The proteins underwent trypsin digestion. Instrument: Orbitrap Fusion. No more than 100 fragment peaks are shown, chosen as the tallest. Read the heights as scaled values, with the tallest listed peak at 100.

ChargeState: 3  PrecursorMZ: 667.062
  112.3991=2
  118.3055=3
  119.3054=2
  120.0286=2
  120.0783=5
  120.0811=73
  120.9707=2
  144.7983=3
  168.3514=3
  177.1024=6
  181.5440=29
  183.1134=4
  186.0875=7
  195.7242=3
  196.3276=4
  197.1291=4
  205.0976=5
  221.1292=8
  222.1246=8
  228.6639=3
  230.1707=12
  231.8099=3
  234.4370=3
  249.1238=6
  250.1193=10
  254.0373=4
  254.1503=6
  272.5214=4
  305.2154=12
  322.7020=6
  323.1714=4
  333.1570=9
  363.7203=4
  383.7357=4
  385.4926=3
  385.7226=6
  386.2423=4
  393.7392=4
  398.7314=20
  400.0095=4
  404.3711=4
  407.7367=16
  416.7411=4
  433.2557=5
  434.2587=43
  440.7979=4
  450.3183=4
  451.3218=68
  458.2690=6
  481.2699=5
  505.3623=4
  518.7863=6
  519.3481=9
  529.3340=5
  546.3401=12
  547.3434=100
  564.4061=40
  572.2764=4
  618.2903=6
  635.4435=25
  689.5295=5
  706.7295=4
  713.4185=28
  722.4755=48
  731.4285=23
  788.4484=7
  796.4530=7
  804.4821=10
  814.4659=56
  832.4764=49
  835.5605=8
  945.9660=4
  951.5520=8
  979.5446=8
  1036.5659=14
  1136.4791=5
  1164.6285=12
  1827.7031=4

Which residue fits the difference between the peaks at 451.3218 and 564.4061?
The gap amounts to 113.0843; the matching residue is leucine or isoleucine (L/I) at residue mass 113.0841.

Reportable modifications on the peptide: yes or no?
Yes, the peptide has a TMTpro tag on the N-terminus and a TMTpro tag on K13.

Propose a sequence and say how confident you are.
[+304.2071]-ELPSTFGQLSALK[+304.2071] (99%)

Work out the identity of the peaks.
451.3218 (y1) | 564.4061 (y2) | 635.4435 (y3) | 722.4755 (y4) | 835.5605 (y5) | 434.2587 (b1) | 547.3434 (b2) | 731.4285 (b4) | 832.4764 (b5) | 979.5446 (b6) | 1036.5659 (b7) | 1164.6285 (b8) | 529.3340 (b2-18) | 713.4185 (b4-18) | 814.4659 (b5-18) | 519.3481 (a2) | 804.4821 (a5) | 951.5520 (a6) | 177.1024 (internal-FG-28) | 186.0875 (internal-GQ) | 205.0976 (internal-FG) | 221.1292 (internal-TF-28) | 249.1238 (internal-TF) | 333.1570 (internal-FGQ) | 618.2903 (internal-PSTFGQ) | 120.0811 (imm(F)) | 305.2154 (intact tag)